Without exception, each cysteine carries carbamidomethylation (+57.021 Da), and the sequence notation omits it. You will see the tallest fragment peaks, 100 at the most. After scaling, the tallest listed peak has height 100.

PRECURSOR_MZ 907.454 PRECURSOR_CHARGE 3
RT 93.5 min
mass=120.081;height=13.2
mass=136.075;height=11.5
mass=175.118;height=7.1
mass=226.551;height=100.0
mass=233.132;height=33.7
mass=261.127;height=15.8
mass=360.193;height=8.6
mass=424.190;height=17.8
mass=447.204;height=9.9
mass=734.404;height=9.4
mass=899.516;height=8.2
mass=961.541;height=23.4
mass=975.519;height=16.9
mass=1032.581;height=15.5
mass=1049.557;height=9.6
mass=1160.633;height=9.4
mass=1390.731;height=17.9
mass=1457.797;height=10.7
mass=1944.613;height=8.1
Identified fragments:
* 175.118 = y1
* 734.404 = y7
* 961.541 = y10
* 1032.581 = y11
* 1160.633 = y12
* 1390.731 = y14
* 975.519 = y19++
* 261.127 = b2
* 424.190 = b3
* 360.193 = b3-CH4SO
* 233.132 = a2
* 447.204 = int AFPM
* 120.081 = immonium F
* 136.075 = immonium Y
First choice: M(ox)LYEAFPMAFLTEQAGGLATTGTKR (very likely)
Modified residues: oxidation on M1; Chemical formula: C121H190N30O37S2; Intensity explained: 61%; Bond coverage: 9 of 24; Neutral mass: 2719.340 Da

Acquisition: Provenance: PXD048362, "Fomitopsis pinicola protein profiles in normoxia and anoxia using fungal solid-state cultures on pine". Source species: Fomitopsis pinicola. Protease for the digest: trypsin. The mass spectrometer used for acquisition was Orbitrap Exploris 480.